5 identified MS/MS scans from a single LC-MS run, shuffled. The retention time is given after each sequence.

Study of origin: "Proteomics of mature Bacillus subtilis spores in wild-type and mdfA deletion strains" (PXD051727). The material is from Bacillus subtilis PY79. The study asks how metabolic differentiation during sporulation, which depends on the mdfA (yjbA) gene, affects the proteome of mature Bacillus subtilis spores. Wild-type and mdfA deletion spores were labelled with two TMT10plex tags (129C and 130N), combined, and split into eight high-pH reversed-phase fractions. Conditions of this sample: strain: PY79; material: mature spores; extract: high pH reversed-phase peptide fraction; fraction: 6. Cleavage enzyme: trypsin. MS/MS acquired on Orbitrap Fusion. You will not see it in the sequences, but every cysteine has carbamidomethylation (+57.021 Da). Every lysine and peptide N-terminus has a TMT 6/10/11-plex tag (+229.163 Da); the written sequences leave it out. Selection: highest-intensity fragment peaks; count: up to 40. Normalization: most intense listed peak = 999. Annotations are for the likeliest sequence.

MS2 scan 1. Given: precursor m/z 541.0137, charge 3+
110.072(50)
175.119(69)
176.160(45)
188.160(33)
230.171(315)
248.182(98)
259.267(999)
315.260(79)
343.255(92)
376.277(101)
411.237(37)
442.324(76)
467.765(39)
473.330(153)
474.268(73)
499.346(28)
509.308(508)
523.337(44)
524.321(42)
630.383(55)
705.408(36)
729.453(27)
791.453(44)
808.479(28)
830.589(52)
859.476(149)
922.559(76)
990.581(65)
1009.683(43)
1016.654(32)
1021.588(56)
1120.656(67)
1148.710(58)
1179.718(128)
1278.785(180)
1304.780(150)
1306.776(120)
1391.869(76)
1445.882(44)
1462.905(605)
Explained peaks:
cleaved tag	230.171
a1	315.260
b1	343.255
y1	376.277
b2	442.324
y2	473.330
b5	791.453
y3	830.589
y5	1016.654
b6	1148.710
y6	1179.718
y7	1278.785
Peptide matches:
#1 IVYGEKPK [almost certain]
Recorded at 42.3 min

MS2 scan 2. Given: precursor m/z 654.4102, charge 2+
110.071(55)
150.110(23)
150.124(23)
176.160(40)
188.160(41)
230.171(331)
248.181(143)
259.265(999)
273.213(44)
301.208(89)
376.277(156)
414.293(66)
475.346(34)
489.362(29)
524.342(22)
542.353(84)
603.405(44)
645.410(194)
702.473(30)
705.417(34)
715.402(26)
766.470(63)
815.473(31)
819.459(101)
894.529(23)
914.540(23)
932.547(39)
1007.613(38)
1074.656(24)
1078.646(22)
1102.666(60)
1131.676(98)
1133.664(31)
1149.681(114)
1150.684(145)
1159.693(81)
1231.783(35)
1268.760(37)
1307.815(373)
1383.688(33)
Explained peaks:
cleaved tag	230.171
a1	273.213
b1	301.208
y1	376.277
b2	414.293
y2	489.362
b3-H2O	524.342
b3	542.353
y3	603.405
precursor-H2O^2	645.410
b4	705.417
y4	766.470
b5	819.459
y5	894.529
b6-H2O	914.540
b6	932.547
y6	1007.613
precursor	1307.815
Peptide matches:
#1 ALQYNIK [almost certain]
Recorded at 50.6 min

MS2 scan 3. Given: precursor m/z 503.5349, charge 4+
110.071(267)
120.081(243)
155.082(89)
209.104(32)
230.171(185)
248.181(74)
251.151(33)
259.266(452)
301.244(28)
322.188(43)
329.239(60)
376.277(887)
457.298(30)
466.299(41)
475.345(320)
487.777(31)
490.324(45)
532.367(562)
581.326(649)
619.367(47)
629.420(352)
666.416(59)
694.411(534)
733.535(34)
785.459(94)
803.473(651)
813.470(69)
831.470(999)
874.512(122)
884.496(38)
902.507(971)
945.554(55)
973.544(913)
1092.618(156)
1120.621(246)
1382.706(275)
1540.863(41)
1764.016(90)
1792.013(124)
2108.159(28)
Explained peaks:
immonium H	110.071
immonium F	120.081
int. PG	155.082
int. HA	209.104
cleaved tag	230.171
int. LH	251.151
a1	301.244
int. LHA	322.188
b1	329.239
y1	376.277
b2	466.299
y2	475.345
y3	532.367
b3	581.326
y4	629.420
a4	666.416
b4	694.411
a5	803.473
b5	831.470
a6	874.512
b6-H2O	884.496
b6	902.507
a7	945.554
b7	973.544
a8	1092.618
b8	1120.621
b10	1382.706
Peptide matches:
#1 VHDLHAAFFDPGVK [almost certain]
Recorded at 62.1 min

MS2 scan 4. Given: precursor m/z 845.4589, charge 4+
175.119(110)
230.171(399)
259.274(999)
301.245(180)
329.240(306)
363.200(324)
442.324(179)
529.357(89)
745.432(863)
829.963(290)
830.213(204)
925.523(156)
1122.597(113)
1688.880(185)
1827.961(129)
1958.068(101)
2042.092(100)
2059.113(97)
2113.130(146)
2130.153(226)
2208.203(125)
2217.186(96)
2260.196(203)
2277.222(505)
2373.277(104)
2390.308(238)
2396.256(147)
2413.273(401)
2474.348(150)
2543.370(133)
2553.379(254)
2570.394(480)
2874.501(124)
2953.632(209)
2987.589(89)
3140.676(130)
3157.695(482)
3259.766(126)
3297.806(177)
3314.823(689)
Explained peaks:
y1	175.119
cleaved tag	230.171
a1	301.245
b1	329.240
y3	363.200
b2	442.324
b3	529.357
b5	745.432
b7-CH4SO	925.523
y8	1122.597
y13	1688.880
y14-NH3	1827.961
y15	1958.068
y16-NH3	2042.092
y16	2059.113
y17-NH3	2113.130
y17	2130.153
y18-NH3	2260.196
y18	2277.222
y19-NH3	2373.277
y19	2390.308
y21-CH4SO	2570.394
Peptide matches:
#1 VISTDPM(ox)IFATIRPNNIQASEKDTSR [almost certain]
Recorded at 70.9 min

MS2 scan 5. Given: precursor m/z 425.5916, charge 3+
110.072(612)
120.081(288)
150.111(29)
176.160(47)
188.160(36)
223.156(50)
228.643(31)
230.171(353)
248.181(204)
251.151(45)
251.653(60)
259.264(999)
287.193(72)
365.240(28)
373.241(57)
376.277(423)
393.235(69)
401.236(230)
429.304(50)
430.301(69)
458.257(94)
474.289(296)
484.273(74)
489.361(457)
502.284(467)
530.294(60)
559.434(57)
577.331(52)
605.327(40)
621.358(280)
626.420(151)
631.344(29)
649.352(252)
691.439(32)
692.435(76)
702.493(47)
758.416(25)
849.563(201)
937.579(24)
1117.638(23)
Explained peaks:
immonium H	110.072
immonium F	120.081
int. HL-CO	223.156
cleaved tag	230.171
int. HL	251.151
b1	287.193
a2	373.241
y1	376.277
b2	401.236
a3	474.289
b3-H2O	484.273
y2	489.361
b3	502.284
a4	621.358
y3	626.420
b4-H2O	631.344
b4	649.352
Peptide matches:
#1 GNTFHLK [almost certain]
Recorded at 39.9 min